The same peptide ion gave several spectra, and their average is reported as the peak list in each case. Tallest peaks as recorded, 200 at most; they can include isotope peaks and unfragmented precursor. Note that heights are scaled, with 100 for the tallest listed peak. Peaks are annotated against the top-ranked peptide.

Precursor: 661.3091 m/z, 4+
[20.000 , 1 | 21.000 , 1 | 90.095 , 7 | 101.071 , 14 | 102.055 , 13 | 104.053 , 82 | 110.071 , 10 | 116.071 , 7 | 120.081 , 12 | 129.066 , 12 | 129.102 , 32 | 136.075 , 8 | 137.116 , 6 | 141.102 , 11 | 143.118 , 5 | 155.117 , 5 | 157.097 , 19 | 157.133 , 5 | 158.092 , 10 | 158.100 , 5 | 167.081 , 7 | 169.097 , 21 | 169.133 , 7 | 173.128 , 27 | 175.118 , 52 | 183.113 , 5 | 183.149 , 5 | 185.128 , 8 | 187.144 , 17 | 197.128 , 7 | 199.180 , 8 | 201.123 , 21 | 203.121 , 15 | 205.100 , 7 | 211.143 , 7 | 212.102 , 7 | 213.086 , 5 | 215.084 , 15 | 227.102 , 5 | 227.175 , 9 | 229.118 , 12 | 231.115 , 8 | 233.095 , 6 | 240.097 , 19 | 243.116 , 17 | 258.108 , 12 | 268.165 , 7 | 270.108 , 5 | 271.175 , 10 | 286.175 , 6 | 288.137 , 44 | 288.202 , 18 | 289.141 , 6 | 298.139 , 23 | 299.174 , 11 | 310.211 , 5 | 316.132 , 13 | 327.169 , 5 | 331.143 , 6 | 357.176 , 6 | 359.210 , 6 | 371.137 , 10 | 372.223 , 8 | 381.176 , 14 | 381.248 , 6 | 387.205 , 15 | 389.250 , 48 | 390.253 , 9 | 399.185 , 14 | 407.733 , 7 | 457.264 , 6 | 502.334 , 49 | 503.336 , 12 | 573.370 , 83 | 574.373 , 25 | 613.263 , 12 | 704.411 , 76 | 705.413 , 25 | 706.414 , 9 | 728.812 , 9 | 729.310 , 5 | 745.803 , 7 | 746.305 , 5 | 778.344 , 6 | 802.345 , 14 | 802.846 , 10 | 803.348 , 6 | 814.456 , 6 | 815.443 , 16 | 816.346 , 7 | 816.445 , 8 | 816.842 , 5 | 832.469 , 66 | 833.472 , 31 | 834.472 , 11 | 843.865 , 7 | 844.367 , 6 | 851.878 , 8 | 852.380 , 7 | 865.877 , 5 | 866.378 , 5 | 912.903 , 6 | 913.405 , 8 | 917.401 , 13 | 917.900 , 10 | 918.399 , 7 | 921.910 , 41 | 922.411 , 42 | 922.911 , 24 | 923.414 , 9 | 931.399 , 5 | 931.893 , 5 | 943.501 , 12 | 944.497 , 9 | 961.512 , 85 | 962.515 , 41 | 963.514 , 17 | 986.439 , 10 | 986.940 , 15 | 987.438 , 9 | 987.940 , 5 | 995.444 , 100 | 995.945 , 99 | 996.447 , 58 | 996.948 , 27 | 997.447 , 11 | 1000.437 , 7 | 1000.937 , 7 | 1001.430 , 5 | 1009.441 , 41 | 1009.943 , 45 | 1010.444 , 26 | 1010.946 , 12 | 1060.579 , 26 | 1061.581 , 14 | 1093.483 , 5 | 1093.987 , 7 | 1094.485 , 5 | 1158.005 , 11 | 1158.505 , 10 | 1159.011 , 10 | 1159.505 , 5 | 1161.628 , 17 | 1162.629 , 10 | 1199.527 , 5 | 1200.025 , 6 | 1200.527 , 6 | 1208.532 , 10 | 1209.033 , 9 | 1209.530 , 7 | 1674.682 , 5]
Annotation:
mz,ion
175.118,y1 +R
288.202,y2 +I
389.250,y3 +T
502.334,y4 +L
573.370,y5 +A
704.411,y6 +M
832.469,y7 +Q
961.512,y8 +E
1060.579,y9 +V
1161.628,y10 +T
158.092,y1-NH3
271.175,y2-NH3
372.223,y3-NH3
814.456,y7-H2O
815.443,y7-NH3
407.733,y7-H2O²⁺
943.501,y8-H2O
102.055,a1
141.102,internal PA-CO
157.133,internal AL-CO
169.097,internal PA
173.128,internal TV-CO
183.113,internal TV-H2O
185.128,internal AL
201.123,internal TV
205.100,internal TM-CO
215.084,internal TM-H2O
229.118,internal VE
233.095,internal TM
240.097,internal EQ-H2O
258.108,internal EQ
268.165,internal ALT-H2O
286.175,internal ALT
298.139,internal PAE
331.143,internal QMA
357.176,internal VEQ
399.185,internal PAET
101.071,Q immonium
104.053,M immonium
120.081,F immonium
390.253,y3 13C
503.336,y4 13C
574.373,y5 13C
705.413,y6 13C
706.414,y6 13C2
816.445,y7-NH3 13C
833.472,y7 13C
834.472,y7 13C2
944.497,y8-H2O 13C
962.515,y8 13C
963.514,y8 13C2
1061.581,y9 13C
1162.629,y10 13C
Candidates, best first:
1. ENEGDM[+15.9949]IFPAETMTVEQMALTIR (prob. 65%)
2. ENEGDMIFPAETM[+15.9949]TVEQMALTIR (prob. 20%)
The peaks do not settle the modification site.
From protein: 3,4-dihydroxy-2-butanone 4-phosphate synthase (ribB, P0A7J0) | Taxon: Escherichia coli

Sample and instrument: Sample from Escherichia coli. Fragmentation was done with HCD.